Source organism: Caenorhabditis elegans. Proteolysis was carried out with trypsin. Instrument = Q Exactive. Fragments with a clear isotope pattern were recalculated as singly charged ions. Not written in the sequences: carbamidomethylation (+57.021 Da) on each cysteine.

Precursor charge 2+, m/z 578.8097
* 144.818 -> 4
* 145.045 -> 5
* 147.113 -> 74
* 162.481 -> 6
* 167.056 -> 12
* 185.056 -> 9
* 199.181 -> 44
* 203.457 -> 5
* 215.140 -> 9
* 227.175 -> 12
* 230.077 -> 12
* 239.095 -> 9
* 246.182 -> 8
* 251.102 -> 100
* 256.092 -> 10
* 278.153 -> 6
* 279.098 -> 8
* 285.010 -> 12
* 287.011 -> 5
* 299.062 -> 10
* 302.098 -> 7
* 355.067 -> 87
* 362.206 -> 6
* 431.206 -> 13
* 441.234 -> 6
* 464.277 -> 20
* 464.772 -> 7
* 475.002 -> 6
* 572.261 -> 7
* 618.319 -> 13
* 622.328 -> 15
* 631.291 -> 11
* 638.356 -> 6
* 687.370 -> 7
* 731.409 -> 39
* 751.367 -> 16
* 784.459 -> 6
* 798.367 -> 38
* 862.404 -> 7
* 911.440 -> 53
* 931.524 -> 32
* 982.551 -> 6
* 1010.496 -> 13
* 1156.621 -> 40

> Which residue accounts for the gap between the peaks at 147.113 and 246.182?
Peak-to-peak difference 99.069; matches valine (V), residue mass 99.068.

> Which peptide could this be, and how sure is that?
NDWRPELVK, good

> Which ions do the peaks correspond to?
y1 = 147.113, b2 = 230.077, y2 = 246.182, y7++ = 464.277, b4 = 572.261, b6 = 798.367, b7 = 911.440, b8 = 1010.496, precursor = 1156.621

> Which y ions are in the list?
y1, y2 and y7.